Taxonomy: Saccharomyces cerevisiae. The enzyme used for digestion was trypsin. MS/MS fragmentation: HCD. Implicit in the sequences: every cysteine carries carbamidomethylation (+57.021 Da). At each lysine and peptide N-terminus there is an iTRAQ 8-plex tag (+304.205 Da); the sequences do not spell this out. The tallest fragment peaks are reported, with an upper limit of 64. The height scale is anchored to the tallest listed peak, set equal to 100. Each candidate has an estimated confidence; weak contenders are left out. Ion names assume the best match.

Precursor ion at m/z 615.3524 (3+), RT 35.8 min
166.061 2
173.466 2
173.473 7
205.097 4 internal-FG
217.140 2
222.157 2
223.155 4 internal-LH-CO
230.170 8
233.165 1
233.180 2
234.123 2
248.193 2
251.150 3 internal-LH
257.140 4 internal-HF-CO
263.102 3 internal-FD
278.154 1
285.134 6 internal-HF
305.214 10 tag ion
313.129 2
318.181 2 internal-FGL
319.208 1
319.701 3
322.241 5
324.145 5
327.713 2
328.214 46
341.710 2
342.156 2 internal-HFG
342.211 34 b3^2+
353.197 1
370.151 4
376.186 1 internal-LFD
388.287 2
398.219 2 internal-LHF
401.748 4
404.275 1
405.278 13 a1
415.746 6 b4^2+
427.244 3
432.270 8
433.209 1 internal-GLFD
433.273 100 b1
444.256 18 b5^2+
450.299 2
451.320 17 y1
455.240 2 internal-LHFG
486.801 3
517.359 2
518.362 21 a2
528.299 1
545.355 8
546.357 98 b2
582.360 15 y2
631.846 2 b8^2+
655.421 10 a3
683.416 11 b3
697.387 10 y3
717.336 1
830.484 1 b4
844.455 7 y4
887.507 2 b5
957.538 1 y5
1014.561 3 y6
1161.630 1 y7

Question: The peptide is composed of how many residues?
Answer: Residue count: 10.

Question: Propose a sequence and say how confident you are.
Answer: {"QLHFGLFDMK": "99%"}

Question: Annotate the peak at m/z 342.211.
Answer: At m/z 342.211 the ion is b3^2+, which denotes the first 3 residues (QLH), charge 2+.

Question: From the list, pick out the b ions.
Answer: b1, b2, b3, b4, b5 and b8.